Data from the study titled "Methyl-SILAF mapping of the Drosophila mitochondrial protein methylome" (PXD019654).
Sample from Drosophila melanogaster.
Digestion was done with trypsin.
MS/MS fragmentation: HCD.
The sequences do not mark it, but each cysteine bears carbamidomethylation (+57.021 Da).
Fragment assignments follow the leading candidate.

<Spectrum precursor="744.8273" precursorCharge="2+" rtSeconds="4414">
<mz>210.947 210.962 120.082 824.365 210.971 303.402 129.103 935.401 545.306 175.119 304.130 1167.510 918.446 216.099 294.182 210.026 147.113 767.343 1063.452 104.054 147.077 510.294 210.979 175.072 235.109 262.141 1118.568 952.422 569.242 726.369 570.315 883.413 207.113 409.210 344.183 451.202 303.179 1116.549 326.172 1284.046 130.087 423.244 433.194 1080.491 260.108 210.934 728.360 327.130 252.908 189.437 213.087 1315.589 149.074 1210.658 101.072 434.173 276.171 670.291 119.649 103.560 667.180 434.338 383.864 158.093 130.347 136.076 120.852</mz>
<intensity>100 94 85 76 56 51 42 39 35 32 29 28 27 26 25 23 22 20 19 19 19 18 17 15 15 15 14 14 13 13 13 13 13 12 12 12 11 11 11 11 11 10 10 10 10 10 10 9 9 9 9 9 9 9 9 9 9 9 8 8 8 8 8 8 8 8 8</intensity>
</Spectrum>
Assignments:
m/z 101.072: immonium Q
m/z 120.082: immonium F
m/z 129.103: y1-H2O
m/z 130.087: y1-NH3
m/z 147.077: a2
m/z 147.113: y1
m/z 175.072: b2
m/z 262.141: y2
m/z 304.130: b3-H2O
m/z 409.210: y3
m/z 569.242: y4
m/z 670.291: y5
m/z 767.343: y6
m/z 824.365: y7
m/z 935.401: y8-NH3
m/z 952.422: y8
m/z 1063.452: y9-NH3
m/z 1080.491: y9
m/z 1167.510: y10
First choice: SSFSQQGPTCFDK
Confidence: secure, 99%
Modifications: only the fixed ones
Elemental formula: C63H93N17O23S
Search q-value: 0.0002
Cleavage: one end was not made by the enzyme